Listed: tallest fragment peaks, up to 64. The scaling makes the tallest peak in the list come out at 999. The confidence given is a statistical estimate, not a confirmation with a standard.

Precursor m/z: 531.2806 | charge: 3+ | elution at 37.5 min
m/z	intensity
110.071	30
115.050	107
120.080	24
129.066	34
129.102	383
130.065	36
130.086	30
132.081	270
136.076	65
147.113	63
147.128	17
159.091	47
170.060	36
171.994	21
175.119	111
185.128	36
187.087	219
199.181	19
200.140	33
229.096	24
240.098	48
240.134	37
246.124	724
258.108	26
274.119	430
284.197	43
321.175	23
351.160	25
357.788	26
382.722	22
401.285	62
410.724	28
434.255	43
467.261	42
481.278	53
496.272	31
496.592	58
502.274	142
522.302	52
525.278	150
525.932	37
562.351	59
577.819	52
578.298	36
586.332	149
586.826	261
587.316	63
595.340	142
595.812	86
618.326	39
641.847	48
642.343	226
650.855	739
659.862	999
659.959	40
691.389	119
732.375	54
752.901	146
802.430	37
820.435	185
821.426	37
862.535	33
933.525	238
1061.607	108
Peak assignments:
147.113  y1
562.351  y4
691.389  y5
820.435  y6
410.724  y6²⁺
933.525  y7
467.261  y7²⁺
1061.607  y8
595.340  y9²⁺
659.862  y10²⁺
752.901  y11²⁺
502.274  y11³⁺
274.119  b2
129.102  y1-H2O
130.086  y1-NH3
802.430  y6-H2O
522.302  y8-H2O²⁺
586.332  y9-H2O²⁺
586.826  y9-NH3²⁺
650.855  y10-H2O²⁺
246.124  a2
525.278  precursor-H2O³⁺
240.098  int. EQ-H2O
258.108  int. EQ
159.091  imm W
Hits:
1) SWEQKLEEMRKK (prob. 99%)
PTMs: none; Formula: C69H114N20O21S; Share of listed intensity explained: 70%; Organism: Homo sapiens; Order taken from the database: M9-K11

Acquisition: Organism(s): Homo sapiens. Protease used: trypsin. The method of fragmentation was HCD.